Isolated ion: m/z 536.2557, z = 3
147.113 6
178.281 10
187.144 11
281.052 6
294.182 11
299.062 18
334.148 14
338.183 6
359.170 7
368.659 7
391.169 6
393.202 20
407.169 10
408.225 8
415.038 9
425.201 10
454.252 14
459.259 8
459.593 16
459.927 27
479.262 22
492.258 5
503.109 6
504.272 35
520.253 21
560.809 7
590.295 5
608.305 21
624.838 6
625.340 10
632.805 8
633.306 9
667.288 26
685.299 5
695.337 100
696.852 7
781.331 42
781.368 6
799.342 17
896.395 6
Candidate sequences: {"EASHIM[Oxidation]NISEANFK": "99%"}
Elemental formula: C68H107N19O24S; Mass error: -0.3 ppm; Explained intensity: 55%; Bond coverage: 8 of 13; Neutral mass: 1605.745 Da
Explained peaks: y1 at 147.113, y2 at 294.182, y3 at 408.225, y4 at 479.262, y5 at 608.305, y6 at 695.337, b6 at 685.299, b7 at 799.342, y5-H2O at 590.295, b4-H2O at 407.169, b5-H2O at 520.253, b6-H2O at 667.288, b6-H2O++ at 334.148, b7-H2O at 781.331, b7-H2O++ at 391.169, int SHI at 338.183

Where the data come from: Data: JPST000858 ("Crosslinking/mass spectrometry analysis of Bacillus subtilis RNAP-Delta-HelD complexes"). Recorded for this sample: organism: Bacillus subtilis; material: purified RNA polymerase complex; genotype: RNAP from helD and rpoE (delta) deletion strain; treatment: delta and HelD added; extract: SEC-enriched crosslinked peptides; fraction: SEC fraction 10. The digestion used trypsin. Spectra from Orbitrap Fusion Lumos.